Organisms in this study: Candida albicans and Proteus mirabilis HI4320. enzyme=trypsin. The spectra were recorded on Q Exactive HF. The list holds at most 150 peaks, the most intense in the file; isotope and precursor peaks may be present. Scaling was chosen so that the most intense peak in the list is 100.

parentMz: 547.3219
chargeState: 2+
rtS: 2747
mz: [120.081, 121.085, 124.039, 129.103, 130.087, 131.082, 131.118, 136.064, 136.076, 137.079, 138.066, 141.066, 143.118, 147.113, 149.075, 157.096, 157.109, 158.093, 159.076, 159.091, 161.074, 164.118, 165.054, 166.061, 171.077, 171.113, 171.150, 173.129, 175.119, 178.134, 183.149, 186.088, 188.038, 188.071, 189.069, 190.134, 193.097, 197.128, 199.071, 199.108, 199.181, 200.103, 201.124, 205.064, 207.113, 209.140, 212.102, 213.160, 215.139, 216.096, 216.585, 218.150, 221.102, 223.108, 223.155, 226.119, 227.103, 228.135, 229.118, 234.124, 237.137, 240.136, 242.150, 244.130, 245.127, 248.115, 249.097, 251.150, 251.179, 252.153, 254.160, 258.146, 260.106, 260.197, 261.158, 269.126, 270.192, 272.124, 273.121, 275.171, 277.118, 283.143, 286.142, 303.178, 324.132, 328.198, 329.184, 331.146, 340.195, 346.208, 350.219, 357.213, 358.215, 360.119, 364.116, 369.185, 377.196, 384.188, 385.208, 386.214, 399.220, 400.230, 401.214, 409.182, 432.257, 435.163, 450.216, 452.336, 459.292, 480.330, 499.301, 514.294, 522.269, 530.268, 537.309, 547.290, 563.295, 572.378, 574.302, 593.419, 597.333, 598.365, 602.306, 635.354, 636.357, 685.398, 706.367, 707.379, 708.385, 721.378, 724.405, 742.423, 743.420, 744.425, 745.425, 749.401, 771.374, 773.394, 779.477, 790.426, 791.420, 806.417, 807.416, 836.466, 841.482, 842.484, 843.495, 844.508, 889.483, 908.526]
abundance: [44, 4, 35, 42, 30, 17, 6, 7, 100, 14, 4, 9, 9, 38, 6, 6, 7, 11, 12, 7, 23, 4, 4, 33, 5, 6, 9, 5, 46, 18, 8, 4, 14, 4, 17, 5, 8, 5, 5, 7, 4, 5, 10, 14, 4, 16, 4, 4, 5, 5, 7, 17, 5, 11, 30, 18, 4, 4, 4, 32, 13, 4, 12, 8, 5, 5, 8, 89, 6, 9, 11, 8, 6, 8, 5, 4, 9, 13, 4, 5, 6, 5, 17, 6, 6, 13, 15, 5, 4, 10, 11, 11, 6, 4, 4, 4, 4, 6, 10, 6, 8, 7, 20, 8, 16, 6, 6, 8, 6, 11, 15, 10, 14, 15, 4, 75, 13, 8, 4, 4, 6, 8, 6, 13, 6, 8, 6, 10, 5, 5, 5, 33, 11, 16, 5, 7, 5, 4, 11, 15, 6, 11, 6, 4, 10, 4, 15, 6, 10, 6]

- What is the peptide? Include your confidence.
  LHVGDIIQAK
Conf.: 0.99

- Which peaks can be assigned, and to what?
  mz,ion
129.10,y(1)-H2O
130.09,y(1)-NH3
147.11,y(1)
201.12,y(2)-NH3
218.15,y(2)
223.16,a(2)
251.15,b(2)
252.15,b(2) isotope
272.12,internal VGD
286.14,internal GDI
328.20,y(3)-H2O
329.18,y(3)-NH3
346.21,y(3)
350.22,b(3)
385.21,internal VGDI
409.18,internal HVGD
459.29,y(4)
522.27,b(5)
572.38,y(5)
635.35,b(6)
636.36,b(6) isotope
744.43,y(7)
745.43,y(7) isotope
843.50,y(8)
Probably co-isolated: GMVGSVLM[+15.9949]QR (2+), giving y(1) 175.12, b(2) 189.07, y(2) 303.18, y(3) 450.22, y(4) 563.30, y(6) 749.40, y(7) 806.42